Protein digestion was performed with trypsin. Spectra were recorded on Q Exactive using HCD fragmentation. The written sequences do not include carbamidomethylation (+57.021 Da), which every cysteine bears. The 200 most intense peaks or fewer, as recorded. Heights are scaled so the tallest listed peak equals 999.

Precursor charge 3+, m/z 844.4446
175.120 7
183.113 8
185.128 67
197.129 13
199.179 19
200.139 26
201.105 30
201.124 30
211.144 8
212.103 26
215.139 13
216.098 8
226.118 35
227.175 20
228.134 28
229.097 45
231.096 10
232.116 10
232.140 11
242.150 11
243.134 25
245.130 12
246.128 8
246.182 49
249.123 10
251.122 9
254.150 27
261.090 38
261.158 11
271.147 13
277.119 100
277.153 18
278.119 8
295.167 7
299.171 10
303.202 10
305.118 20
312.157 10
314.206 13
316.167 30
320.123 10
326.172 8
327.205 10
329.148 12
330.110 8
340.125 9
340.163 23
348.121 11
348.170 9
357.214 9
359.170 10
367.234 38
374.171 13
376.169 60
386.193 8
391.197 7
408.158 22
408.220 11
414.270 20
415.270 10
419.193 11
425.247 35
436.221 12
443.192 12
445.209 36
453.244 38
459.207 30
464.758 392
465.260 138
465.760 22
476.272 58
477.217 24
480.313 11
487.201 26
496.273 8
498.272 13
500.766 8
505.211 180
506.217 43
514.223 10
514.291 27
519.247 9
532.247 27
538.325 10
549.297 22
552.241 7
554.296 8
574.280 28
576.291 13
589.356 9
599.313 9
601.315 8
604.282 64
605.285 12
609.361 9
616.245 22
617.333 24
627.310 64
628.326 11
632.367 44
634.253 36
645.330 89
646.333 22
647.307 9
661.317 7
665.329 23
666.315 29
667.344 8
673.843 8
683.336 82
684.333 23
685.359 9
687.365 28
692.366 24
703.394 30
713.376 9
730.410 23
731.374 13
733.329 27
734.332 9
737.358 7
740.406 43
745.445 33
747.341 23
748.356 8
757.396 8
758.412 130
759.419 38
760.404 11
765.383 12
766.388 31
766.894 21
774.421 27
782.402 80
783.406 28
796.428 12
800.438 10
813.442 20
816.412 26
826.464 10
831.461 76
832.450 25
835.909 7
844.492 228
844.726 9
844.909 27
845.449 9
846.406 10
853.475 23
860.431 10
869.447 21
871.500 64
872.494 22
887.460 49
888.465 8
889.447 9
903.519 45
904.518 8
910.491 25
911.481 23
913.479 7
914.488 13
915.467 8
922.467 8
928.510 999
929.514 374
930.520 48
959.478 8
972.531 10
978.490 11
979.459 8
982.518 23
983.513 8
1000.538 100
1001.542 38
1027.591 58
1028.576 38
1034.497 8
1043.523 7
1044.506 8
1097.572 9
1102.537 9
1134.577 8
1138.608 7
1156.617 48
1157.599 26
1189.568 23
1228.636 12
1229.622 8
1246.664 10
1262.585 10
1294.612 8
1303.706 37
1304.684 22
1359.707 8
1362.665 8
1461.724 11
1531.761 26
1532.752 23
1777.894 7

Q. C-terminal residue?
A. Lysine (K)

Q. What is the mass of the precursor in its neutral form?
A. 2530.312 Da. Working: subtract the proton mass 1.00728 from the m/z, then multiply by 3.

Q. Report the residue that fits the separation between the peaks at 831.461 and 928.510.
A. The gap equals 97.049 and corresponds to proline (P), which has a residue mass of 97.053.

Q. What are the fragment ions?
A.
246.18,y2
476.27,y4
589.36,y5
703.39,y6
774.42,y7
831.46,y8
928.51,y9
464.76,y9(2+)
1027.59,y10
514.29,y10(2+)
1156.62,y11
1303.71,y12
1531.76,y14
766.39,y14(2+)
887.46,y16(2+)
185.13,b2
316.17,b3
445.21,b4
532.25,b5
645.33,b6
758.41,b7
871.50,b8
1000.54,b9
1097.57,b10
1228.64,b11
357.21,y3-H2O
757.40,y7-NH3
813.44,y8-H2O
910.49,y9-H2O
911.48,y9-NH3
1138.61,y11-H2O
627.31,b6-H2O
740.41,b7-H2O
853.48,b8-H2O
982.52,b9-H2O
617.33,a6
183.11,int SL-H2O
197.13,int VP
199.18,int LL-CO
200.14,int NI-CO
201.12,int SL
215.14,int IT
226.12,int PGA
227.18,int LL
228.13,int NI
231.10,int TE
243.13,int LE
245.13,int IM
249.12,int FE-CO
254.15,int VPG
261.09,int ME
277.12,int FE
299.17,int ANI
314.21,int SLL
326.17,int EVP
330.11,int MES-H2O
340.16,int PGAN
348.12,int MES
376.17,int PMF
408.16,int MFE
453.24,int PGANI
505.21,int EPMF
554.30,int PGANIT
604.28,int PMFEV
465.26,y9(2+) 13C
465.76,y9(2+) 13C2
506.22,int EPMF 13C
605.29,int PMFEV 13C
646.33,b6 13C
759.42,b7 13C
766.89,y14(2+) 13C
929.51,y9 13C
930.52,y9 13C2
983.51,b9-H2O 13C
1001.54,b9 13C
1532.75,y14 13C

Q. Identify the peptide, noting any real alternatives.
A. AIMESLLLEPMFEVPGANITEVK (0.99)

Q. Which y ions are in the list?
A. y2, y4, y5, y6, y7, y8, y9, y10, y11, y12, y14 and y16.

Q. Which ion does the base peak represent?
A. Ion: y9. m/z: 928.510. Corresponds to the last 9 residues (PGANITEVK), charge 1+.